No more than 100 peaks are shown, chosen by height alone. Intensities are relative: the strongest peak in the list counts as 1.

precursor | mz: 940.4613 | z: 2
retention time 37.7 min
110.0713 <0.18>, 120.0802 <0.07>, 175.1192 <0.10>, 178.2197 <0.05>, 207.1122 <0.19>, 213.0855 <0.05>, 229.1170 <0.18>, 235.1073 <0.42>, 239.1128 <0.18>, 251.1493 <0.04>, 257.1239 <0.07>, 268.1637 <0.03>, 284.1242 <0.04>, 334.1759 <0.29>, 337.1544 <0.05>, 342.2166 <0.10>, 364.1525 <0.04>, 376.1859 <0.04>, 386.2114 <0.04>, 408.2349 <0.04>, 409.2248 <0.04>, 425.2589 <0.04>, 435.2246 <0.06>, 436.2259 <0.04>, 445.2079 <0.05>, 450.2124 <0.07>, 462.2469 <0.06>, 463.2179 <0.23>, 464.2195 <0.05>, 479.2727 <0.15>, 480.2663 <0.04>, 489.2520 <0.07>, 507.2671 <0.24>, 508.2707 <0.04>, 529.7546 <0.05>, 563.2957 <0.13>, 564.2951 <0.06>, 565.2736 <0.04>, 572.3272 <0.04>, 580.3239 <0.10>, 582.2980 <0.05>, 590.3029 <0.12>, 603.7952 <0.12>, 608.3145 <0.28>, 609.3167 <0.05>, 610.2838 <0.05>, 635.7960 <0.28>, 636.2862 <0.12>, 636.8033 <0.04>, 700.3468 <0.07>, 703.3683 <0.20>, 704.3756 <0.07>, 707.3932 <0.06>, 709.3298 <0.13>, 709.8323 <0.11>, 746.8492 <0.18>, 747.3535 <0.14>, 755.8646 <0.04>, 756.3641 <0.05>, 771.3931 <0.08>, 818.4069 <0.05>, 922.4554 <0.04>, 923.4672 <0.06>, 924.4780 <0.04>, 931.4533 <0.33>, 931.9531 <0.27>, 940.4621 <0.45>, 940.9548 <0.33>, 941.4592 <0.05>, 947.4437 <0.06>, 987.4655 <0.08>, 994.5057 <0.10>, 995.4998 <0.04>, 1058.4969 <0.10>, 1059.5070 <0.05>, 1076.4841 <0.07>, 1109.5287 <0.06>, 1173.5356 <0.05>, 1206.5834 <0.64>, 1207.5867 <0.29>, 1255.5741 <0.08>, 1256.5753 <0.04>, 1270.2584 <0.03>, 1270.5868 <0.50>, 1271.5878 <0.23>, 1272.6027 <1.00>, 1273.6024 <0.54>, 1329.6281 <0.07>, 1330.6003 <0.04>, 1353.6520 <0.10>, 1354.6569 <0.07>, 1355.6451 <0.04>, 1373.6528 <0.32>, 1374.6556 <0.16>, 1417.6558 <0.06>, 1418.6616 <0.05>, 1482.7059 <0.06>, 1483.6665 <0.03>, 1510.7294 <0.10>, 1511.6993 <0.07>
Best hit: GAAGLHTPVEEDMFHLR 99%
PTMs: none
Formula: C82H126N24O25S
Calculated monoisotopic mass: 1878.9047 Da
Error: +1.8 ppm
Bond coverage: 11 of 16
Measured neutral mass: 1878.908 Da
Peak identities: H immonium 110.07 | F immonium 120.08 | y1 175.12 | b4-H2O 239.11 | b4 257.12 | y3-NH3 408.23 | y3 425.26 | a6 479.27 | b6-H2O 489.25 | b6 507.27 | b6 isotope 508.27 | y4 572.33 | a7 580.32 | b7-H2O 590.30 | b7 608.31 | b7 isotope 609.32 | y5 703.37 | y5 isotope 704.38 | y12-H2O++ 746.85 | y12-H2O++ isotope 747.35 | y12++ 755.86 | y12++ isotope 756.36 | y6 818.41 | prec-H2O++ 931.45 | prec-H2O++ isotope 931.95 | prec++ 940.46 | y7 947.44 | y8 1076.48 | y10-NH3 1255.57 | y10-NH3 isotope 1256.58 | y10 1272.60 | y10 isotope 1273.60 | y11 1373.65 | y11 isotope 1374.66 | y12 1510.73

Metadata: Frag. method: HCD. These are synthetic peptides, not a digest.